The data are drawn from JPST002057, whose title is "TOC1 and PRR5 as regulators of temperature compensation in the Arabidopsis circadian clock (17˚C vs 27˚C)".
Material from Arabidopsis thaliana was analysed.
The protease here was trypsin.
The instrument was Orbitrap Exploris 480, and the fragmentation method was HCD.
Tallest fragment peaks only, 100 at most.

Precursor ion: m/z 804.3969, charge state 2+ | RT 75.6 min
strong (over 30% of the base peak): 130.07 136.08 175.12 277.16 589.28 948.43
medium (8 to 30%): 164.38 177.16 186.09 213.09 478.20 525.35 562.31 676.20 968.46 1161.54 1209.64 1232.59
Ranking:
  IYVANVPFDMPADR (confidence 90%)
Molecular formula: C73H110N18O21S | Theoretical neutral mass: 1606.7814 Da | Share of listed intensity explained: 58% | Bonds covered: 6 of 13 | Taxon: Arabidopsis thaliana | Stretches of unproven order: I1-Y2, N5-V6, P7-D9, M10-D13
Annotation: 175.12 -> y1, 589.28 -> y5, 948.43 -> y8, 1161.54 -> y10, 1232.59 -> y11, 277.16 -> b2, 186.09 -> AN internal, 136.08 -> Y immonium